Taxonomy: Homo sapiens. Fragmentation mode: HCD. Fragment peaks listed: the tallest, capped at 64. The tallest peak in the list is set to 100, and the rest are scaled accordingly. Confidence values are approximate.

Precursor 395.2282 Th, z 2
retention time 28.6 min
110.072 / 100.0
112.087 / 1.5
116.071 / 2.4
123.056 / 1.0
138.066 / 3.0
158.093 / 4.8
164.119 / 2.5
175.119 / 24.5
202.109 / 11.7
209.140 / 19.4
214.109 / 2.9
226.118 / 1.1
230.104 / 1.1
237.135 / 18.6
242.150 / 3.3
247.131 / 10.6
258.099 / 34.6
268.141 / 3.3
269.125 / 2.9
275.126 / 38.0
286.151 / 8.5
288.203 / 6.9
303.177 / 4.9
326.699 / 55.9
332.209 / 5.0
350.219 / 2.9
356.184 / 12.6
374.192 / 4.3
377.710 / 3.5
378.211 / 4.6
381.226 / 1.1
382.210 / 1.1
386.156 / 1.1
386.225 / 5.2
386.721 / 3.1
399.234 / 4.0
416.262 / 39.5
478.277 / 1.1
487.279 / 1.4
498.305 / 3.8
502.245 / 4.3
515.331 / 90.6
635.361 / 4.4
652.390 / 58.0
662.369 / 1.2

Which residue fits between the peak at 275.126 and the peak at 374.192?
Observed difference: 99.066. Matching residue: valine (V). Residue mass: 99.068.

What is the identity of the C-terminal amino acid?
Arginine [R].

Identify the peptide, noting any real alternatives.
HHVLQR
Probability correct: 0.99
Other possibilities: none in contention

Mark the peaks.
[(110.072, "imm H"), (112.087, "imm R-NH3"), (158.093, "y(1)-NH3"), (175.119, "y(1)"), (209.140, "internal HV-CO"), (237.135, "internal HV"), (242.150, "internal LQ"), (247.131, "a(2)"), (275.126, "b(2)"), (286.151, "y(2)-NH3"), (303.177, "y(2)"), (326.699, "y(5)^2"), (350.219, "internal HVL"), (356.184, "b(3)-H2O"), (374.192, "b(3)"), (386.225, "p-H2O^2"), (399.234, "y(3)-NH3"), (416.262, "y(3)"), (478.277, "internal HVLQ"), (487.279, "b(4)"), (498.305, "y(4)-NH3"), (515.331, "y(4)"), (635.361, "y(5)-NH3"), (652.390, "y(5)")]

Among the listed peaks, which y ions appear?
y1, y2, y3, y4 and y5.